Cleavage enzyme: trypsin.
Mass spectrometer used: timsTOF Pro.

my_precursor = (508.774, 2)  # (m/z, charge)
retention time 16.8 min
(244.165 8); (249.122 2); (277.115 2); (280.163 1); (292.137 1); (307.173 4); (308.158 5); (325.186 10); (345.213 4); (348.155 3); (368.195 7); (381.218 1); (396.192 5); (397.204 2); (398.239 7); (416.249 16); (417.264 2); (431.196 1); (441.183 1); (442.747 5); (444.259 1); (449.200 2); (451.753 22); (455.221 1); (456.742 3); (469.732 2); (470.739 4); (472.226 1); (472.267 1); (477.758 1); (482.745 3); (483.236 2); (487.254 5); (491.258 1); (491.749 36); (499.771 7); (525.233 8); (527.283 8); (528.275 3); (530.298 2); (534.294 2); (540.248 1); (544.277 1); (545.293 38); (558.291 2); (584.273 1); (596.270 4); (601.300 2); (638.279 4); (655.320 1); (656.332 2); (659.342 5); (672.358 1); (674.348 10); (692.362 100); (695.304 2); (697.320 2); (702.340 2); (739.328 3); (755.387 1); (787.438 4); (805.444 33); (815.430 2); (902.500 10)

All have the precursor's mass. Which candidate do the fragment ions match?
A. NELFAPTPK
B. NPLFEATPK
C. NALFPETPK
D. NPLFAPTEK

Option: B; peptide: NPLFEATPK. Counting the matched b and y ions gives 4 for A, 10 for B, 4 for C and 6 for D.

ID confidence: 99%
Matched peaks: 244.165 -> y2 +PK, 345.213 -> y3 +T, 416.249 -> y4 +A, 545.293 -> y5 +E, 692.362 -> y6 +F, 805.444 -> y7 +L, 902.500 -> y8 +P, 451.753 -> y8++, 325.186 -> b3 +NPL, 601.300 -> b5 +FE, 398.239 -> y4-H2O, 527.283 -> y5-H2O, 674.348 -> y6-H2O, 787.438 -> y7-H2O, 442.747 -> y8-H2O++, 307.173 -> b3-H2O, 308.158 -> b3-NH3, 584.273 -> b5-NH3, 499.771 -> prec-H2O++, 348.155 -> int FEA, 449.200 -> int FEAT, 487.254 -> int PLFE, 558.291 -> int PLFEA, 659.342 -> int PLFEAT